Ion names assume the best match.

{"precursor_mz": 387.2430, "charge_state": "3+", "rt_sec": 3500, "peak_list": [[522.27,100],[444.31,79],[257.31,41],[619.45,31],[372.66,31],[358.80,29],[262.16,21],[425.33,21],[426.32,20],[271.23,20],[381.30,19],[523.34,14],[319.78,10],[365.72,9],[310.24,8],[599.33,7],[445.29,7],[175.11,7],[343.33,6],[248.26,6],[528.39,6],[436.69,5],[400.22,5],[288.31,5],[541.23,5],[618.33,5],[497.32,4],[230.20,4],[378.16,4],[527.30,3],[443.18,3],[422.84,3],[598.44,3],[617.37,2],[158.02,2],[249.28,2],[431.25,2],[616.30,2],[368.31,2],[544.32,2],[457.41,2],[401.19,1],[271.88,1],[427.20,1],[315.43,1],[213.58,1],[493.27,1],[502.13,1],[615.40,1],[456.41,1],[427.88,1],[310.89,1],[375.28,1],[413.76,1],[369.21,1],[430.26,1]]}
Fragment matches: {"y1": 175.11, "y2-NH3 or b3 2+": 271.23, "y2": 288.31, "y5 2+": 310.24, "b4 2+": 319.78, "b1": 343.33, "y6 2+": 358.80, "parent-H2O 3+": 381.30, "y3": 425.33, "b2": 444.31, "b2 M+1": 445.29, "y4": 522.27, "y5": 619.45}
Sequence: (+229.16)-LTPPPHLR
Estimated confidence: very high, 99%
Chemical formula: C51[13C]4H91N14[15N]O12; Intensity explained: 59%; Bonds covered: 7 of 7; Protein match: Man1/Src1-like C-terminal domain-containing protein (PAPYR_8339, A0ABQ8UGJ0); Position in protein: 64-71; Species: Paratrimastix pyriformis; Neutral mass: 1158.707 Da

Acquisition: The sample originates from Paratrimastix pyriformis. Recorded for this sample: material: cells; tmt channels: differential centrifugation subcellular fractions (LOPIT). Proteins were subjected to digestion with trypsin. Acquired on Orbitrap Fusion with CID. Expect fragment mass errors of up to 0.5 m/z.